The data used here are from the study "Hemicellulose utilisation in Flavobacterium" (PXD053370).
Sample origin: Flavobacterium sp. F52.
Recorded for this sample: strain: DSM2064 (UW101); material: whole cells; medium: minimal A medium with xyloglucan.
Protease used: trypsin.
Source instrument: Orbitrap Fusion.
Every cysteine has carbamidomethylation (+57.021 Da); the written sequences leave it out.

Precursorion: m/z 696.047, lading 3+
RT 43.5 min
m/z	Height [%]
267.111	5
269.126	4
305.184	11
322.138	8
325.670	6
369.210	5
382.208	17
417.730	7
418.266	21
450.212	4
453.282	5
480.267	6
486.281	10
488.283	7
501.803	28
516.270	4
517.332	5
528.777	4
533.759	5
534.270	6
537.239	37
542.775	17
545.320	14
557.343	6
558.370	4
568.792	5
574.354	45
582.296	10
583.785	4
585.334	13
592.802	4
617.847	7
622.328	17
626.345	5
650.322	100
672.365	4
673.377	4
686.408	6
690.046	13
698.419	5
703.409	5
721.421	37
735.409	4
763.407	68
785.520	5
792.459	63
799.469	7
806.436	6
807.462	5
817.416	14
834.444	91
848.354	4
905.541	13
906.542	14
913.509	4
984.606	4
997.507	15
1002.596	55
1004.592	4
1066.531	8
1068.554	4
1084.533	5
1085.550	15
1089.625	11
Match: HENVGLLAYSPLAFGVLTGK
Probability correct: 99%
Other contenders: nothing close
Bond coverage: 14 of 19 | Measured neutral mass: 2085.119 Da | Residues whose order the peaks leave open: H1-E2, N3-G5, T18-K20
Ions assigned:
267.111 → b2+
269.126 → b5++
305.184 → y3+
322.138 → int. AYS
325.670 → b6++
369.210 → int. SPLA
382.208 → b7++
417.730 → b8++
418.266 → y4+
453.282 → y9++
501.803 → y10++
517.332 → y5+
533.759 → b10-H2O++
537.239 → b5+
542.775 → b10++
545.320 → y11++
574.354 → y6+
582.296 → b11-H2O++
585.334 → int. PLAFGV
617.847 → y12-H2O++
622.328 → a6+
650.322 → b6+
690.046 → parent-H2O+++
703.409 → y7-H2O+
721.421 → y7+
735.409 → a7+
763.407 → b7+
792.459 → y8+
817.416 → b8-NH3+
834.444 → b8+
905.541 → y9+
906.542 → y9+ isotope
997.507 → b9+
1002.596 → y10+
1066.531 → b10-H2O+
1084.533 → b10+
1089.625 → y11+